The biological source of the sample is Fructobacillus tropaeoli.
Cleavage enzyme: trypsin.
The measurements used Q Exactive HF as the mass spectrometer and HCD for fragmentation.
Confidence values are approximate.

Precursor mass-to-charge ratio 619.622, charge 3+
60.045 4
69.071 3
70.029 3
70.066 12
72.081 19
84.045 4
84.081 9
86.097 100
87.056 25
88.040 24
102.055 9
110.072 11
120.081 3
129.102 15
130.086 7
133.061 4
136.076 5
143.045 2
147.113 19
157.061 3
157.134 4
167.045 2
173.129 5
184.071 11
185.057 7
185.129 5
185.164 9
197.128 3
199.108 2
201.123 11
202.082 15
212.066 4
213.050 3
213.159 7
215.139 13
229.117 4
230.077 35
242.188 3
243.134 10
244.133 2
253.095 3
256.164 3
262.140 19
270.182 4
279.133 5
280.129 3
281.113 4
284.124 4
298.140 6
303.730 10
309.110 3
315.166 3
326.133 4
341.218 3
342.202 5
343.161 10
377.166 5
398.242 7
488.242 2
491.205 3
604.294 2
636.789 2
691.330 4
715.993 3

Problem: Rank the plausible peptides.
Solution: NDIEISEHDLSLNDDK
Confidence: 99%

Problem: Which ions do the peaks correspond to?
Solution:
147.113	y1
262.140	y2
377.166	y3
491.205	y4
604.294	y5
691.330	y6
636.789	y11^2
230.077	b2
343.161	b3
129.102	y1-H2O
130.086	y1-NH3
212.066	b2-H2O
213.050	b2-NH3
326.133	b3-NH3
87.056	a1
202.082	a2
315.166	a3
173.129	int(IS-CO)
201.123	int(IS)
215.139	int(IE-CO)
229.117	int(DI)
243.134	int(IE)
253.095	int(HD)
60.045	S immonium
84.045	E-H2O immonium
84.081	K-NH3 immonium
86.097	L/I immonium
88.040	D immonium
102.055	E immonium
110.072	H immonium

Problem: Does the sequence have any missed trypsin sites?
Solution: No site was missed.

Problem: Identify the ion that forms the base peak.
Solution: That peak, m/z 86.097, is L/I immonium: the immonium ion of leucine or isoleucine.